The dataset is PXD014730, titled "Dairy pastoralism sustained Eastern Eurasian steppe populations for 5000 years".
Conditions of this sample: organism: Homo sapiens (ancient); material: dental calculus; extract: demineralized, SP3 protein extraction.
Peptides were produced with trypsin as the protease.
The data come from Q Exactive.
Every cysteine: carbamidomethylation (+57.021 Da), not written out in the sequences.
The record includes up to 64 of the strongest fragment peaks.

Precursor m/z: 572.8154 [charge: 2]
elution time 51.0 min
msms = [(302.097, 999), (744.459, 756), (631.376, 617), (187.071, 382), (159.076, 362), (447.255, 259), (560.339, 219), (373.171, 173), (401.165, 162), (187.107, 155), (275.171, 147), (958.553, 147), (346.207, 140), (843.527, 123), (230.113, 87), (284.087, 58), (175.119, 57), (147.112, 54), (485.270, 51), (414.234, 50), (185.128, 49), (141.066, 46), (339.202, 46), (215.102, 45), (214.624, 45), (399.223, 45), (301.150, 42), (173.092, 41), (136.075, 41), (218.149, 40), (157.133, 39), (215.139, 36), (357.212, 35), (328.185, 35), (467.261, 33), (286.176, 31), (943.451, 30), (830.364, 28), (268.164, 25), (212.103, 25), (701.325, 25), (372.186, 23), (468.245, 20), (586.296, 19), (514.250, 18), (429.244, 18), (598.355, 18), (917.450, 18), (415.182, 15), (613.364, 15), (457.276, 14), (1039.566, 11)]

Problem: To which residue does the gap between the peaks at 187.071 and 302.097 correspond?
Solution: The gap amounts to 115.026; the matching residue is aspartate (D) at residue mass 115.027.

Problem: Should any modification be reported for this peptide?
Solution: Modifications to report: none.

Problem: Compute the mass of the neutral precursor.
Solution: The expression (m/z − 1.00728) × 2 evaluates to 1143.616 Da.

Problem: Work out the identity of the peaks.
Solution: 147.11: y1; 218.15: y2; 275.17: y3; 346.21: y4; 447.26: y5; 560.34: y6; 631.38: y7; 744.46: y8; 843.53: y9; 958.55: y10; 187.07: b2; 302.10: b3; 401.17: b4; 514.25: b5; 429.24: y5-H2O; 613.36: y7-H2O; 284.09: b3-H2O; 159.08: a2; 373.17: a4; 157.13: internal IA-CO; 173.09: internal TA; 185.13: internal IA; 187.11: internal DV-CO; 212.10: internal TAG-H2O; 215.10: internal DV; 215.14: internal IT; 230.11: internal TAG; 268.16: internal AIT-H2O; 286.18: internal AIT; 301.15: internal TAGA; 328.19: internal DVI; 357.21: internal AITA; 399.22: internal ADVI

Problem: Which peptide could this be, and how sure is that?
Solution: DADVIAITAGAK [very high]